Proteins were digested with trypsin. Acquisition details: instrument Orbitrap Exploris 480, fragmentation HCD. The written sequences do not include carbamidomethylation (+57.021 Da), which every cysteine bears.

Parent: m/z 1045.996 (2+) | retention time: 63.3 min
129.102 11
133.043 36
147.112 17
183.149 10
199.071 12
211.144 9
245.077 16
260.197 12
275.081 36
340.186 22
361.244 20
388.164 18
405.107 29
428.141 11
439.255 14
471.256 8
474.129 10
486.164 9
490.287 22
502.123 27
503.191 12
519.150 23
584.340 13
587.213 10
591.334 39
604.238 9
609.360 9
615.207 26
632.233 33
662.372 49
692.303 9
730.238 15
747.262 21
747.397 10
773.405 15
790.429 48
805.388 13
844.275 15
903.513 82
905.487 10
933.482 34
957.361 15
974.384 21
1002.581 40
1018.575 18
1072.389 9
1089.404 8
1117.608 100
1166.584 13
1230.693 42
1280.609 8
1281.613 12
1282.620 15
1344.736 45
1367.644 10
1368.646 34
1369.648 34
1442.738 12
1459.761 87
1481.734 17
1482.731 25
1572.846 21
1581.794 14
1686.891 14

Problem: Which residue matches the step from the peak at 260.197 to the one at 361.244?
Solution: The observed gap, 101.047, agrees with the residue mass of threonine (T), 101.048.

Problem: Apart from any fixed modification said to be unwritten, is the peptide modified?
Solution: Yes, it carries deamidation on N1.

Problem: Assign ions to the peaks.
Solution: 129.102 -> y1-H2O, 133.043 -> imm C(cam), 147.112 -> y1, 245.077 -> b2, 260.197 -> y2, 275.081 -> internal CN, 361.244 -> y3, 388.164 -> internal CNL, 405.107 -> b3, 490.287 -> y4, 502.123 -> b4-NH3, 503.191 -> internal CNLD, 519.150 -> b4, 591.334 -> y5, 604.238 -> a5, 615.207 -> b5-NH3, 632.233 -> b5, 662.372 -> y6, 730.238 -> b6-NH3, 747.262 -> b6, 773.405 -> y7-NH3, 790.429 -> y7, 844.275 -> b7-NH3, 903.513 -> y8, 957.361 -> b8-NH3, 974.384 -> b8, 1002.581 -> y9, 1072.389 -> b9-NH3, 1089.404 -> b9, 1117.608 -> y10, 1230.693 -> y11, 1344.736 -> y12, 1442.738 -> y13-NH3, 1459.761 -> y13, 1572.846 -> y14, 1686.891 -> y15

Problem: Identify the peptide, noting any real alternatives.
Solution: N[Deamidated]ECNLDNLDVLQATETIK
How sure: 95%
Alternative assignments: nothing close

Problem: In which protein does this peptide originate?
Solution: 11S globulin (HID58_080710, A0ABQ7Y5M9, Brassica napus), residues 51 to 68; it is shared, with other genes numbering 3.

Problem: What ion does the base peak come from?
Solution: m/z 1117.608, ion y10, the last 10 residues (DVLQATETIK), charge 1+.

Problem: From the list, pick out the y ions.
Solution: y1, y2, y3, y4, y5, y6, y7, y8, y9, y10, y11, y12, y13, y14 and y15.

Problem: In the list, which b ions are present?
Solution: b2, b3, b4, b5, b6, b8 and b9.